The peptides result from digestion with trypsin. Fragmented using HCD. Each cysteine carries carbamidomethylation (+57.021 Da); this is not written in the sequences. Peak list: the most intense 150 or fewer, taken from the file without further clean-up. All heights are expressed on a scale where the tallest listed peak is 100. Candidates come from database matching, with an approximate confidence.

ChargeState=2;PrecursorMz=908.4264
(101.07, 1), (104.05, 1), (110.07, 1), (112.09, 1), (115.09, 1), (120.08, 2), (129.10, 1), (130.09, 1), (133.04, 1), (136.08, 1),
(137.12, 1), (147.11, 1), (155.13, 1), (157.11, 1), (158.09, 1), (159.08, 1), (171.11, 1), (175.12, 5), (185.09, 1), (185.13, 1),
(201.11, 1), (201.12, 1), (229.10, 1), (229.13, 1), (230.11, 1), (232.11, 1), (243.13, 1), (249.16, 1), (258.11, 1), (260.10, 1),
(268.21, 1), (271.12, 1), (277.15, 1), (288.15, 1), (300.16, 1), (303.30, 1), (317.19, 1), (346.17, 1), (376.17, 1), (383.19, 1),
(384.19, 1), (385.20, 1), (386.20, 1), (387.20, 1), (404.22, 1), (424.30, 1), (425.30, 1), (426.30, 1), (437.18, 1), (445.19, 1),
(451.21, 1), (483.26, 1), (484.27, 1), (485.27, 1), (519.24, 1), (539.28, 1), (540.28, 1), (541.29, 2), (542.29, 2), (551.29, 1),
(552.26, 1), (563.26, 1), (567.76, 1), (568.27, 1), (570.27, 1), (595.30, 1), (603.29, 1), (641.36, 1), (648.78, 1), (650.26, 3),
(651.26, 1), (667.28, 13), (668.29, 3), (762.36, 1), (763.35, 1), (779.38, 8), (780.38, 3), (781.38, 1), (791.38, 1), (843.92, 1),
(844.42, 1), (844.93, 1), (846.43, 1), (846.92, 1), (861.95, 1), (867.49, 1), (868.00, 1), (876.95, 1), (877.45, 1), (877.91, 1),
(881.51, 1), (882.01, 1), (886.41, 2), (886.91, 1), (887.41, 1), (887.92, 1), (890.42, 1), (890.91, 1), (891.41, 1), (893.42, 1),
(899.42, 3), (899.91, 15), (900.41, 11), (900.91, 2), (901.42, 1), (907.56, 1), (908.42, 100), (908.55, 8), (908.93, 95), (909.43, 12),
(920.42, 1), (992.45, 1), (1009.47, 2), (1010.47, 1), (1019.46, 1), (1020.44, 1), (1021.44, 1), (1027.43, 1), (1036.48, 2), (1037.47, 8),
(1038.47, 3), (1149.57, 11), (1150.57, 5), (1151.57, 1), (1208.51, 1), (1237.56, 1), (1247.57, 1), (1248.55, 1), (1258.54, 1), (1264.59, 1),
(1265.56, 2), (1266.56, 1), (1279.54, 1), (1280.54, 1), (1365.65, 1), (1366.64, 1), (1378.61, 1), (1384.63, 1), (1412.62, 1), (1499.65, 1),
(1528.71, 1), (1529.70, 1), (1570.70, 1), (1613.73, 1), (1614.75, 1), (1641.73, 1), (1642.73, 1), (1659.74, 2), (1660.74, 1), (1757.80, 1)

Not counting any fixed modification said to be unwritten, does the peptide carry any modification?
None.

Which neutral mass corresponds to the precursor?
1814.838 Da, found by subtracting 1.00728 from the m/z and multiplying the difference by 2.

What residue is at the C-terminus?
The residue is arginine (R).

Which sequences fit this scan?
RMYTDIQEPMFSAAR (confident, 99%)

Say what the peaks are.
101.07 (immonium Q), 104.05 (immonium M), 112.09 (immonium R-NH3), 120.08 (immonium F), 136.08 (immonium Y), 157.11 (y1-H2O), 158.09 (y1-NH3), 159.08 (internal SA), 175.12 (y1), 201.11 (internal PM-CO), 229.10 (internal PM), 229.13 (y2-NH3), 230.11 (internal SAA), 258.11 (internal QE), 271.12 (b2-NH3), 288.15 (b2), 300.16 (y3-NH3), 317.19 (y3), 376.17 (internal PMF), 387.20 (y4-NH3), 404.22 (y4), 437.18 (internal MFSA), 451.21 (b3), 519.24 (b8 2+), 551.29 (y5), 552.26 (b4), 567.76 (b9 2+), 650.26 (b5-NH3), 651.26 (b5-NH3 13C), 667.28 (b5), 668.29 (b5 13C), 762.36 (b6-H2O), 779.38 (y7), 780.38 (y7 13C), 890.42 (b7-H2O), 891.41 (b7-NH3), 899.42 (prec-H2O 2+), 899.91 (prec-NH3 2+), 900.41 (prec-NH3 2+ 13C), 900.91 (prec-NH3 2+ 13C2), 901.42 (prec-NH3 2+ 13C3), 908.42 (prec 2+), 908.93 (prec 2+ 13C), 909.43 (prec 2+ 13C2), 1009.47 (a8), 1010.47 (a8 13C), 1019.46 (b8-H2O), 1020.44 (b8-NH3), 1021.44 (b8-NH3 13C), 1036.48 (y9), 1037.47 (b8), 1038.47 (b8 13C), 1149.57 (y10), 1150.57 (y10 13C), 1151.57 (y10 13C2), 1237.56 (a10), 1264.59 (y11), 1265.56 (b10), 1266.56 (b10 13C), 1365.65 (y12), 1366.64 (y12 13C), 1384.63 (a11), 1412.62 (b11), 1499.65 (b12), 1528.71 (y13), 1529.70 (y13 13C), 1570.70 (b13), 1613.73 (a14), 1614.75 (a14 13C), 1641.73 (b14), 1642.73 (b14 13C), 1659.74 (y14), 1660.74 (y14 13C)